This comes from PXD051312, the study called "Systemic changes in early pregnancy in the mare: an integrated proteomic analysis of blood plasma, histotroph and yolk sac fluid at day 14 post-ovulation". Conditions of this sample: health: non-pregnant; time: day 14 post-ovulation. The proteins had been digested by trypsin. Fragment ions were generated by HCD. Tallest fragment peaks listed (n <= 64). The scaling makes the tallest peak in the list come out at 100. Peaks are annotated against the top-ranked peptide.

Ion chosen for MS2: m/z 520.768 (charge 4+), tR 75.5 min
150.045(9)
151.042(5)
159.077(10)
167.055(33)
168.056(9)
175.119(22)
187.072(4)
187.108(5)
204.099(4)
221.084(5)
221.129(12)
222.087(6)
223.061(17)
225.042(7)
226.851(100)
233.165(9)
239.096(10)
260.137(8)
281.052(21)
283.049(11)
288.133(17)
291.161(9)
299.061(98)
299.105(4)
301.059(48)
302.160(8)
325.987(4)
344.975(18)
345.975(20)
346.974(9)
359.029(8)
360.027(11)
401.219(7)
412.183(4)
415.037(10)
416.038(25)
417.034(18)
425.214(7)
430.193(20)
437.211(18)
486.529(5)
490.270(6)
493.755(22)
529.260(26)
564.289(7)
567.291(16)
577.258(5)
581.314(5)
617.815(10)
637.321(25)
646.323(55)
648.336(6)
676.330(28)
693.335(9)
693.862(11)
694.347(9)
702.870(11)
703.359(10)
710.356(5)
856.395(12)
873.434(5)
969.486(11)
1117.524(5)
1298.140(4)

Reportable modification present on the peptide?
The answer is no.

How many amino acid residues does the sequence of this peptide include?
Its length is 17 residues.

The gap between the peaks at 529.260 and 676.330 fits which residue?
Measured gap 147.070 versus residue mass 147.068: a match to phenylalanine (F).

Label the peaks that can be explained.
- y1, 175.119
- y4, 581.314
- y4++, 291.161
- y5, 710.356
- y6, 873.434
- y6++, 437.211
- y7++, 493.755
- y8++, 567.291
- y9++, 617.815
- y10++, 646.323
- y11++, 702.870
- b2, 187.072
- b4, 430.193
- b5, 529.260
- b6, 676.330
- y4-NH3, 564.289
- y5-NH3, 693.335
- y6-NH3, 856.395
- y7-NH3, 969.486
- y10-H2O++, 637.321
- y11-H2O++, 693.862
- y11-NH3++, 694.347
- b4-H2O, 412.183
- a2, 159.077
- a6, 648.336

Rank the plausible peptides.
#1 DAKDVFLGTFLYEYSRR | secure

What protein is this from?
Albumin (ALB, P35747), residues 344 to 360.

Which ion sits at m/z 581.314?
m/z: 581.314 | Ion: y4 | Description: the last 4 residues (YSRR), charge 1+

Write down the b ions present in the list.
b2, b4, b5 and b6.